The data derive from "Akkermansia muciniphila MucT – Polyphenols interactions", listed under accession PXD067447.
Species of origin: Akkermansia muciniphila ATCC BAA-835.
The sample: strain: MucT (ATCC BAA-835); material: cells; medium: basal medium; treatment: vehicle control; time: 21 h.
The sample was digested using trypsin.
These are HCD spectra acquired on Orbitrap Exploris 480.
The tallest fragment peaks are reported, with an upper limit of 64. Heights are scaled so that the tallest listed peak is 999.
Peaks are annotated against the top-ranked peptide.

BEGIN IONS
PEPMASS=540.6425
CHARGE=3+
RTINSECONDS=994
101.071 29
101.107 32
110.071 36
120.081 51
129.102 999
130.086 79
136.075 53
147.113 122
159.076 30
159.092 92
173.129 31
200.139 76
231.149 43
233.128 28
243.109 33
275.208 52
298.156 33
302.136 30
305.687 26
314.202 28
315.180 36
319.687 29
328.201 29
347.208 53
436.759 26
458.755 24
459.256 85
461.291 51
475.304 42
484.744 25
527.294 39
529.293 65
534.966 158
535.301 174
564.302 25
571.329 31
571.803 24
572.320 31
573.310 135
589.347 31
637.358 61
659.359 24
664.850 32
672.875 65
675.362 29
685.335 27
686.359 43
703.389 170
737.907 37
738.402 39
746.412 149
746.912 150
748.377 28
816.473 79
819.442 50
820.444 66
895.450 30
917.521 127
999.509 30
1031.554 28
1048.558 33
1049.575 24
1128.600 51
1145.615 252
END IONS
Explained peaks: Imm-Q (101.071), a1 (101.107), Imm-F (120.081), y1-H2O (129.102), y1-NH3 (130.086), y1 (147.113), Imm-W (159.092), internal AK (200.139), y3^2+ (231.149), internal NQ (243.109), y2 (275.208), internal WK (315.180), b3 (347.208), y3 (461.291), b4 (475.304), precursor-NH3^3+ (534.966), precursor-NH3^3+ isotope (535.301), y9-H2O^2+ (564.302), b10-NH3^2+ (571.803), y4-NH3 (572.320), y9^2+ (573.310), y4 (589.347), y10^2+ (637.358), b11-NH3^2+ (664.850), y11^2+ (672.875), internal PMTLNQ (685.335), b6 (703.389), y12^2+ (746.412), y12^2+ isotope (746.912), y6 (816.473), b8 (917.521), y8 (1048.558), y9-NH3 (1128.600), y9 (1145.615)
Plausible peptides:
#1 KFAKPMTLNQWKK (prob. 99%)
Modified residues: none
Elemental formula: C76H122N20O17S
Calculated monoisotopic mass: 1618.9018 Da
Precursor mass error: +2.4 ppm
Matched intensity: 77%
Protein: PDZ domain-containing protein (Amuc_2107, B2UPN8)
Taxon: Akkermansia muciniphila
Order taken from the database: none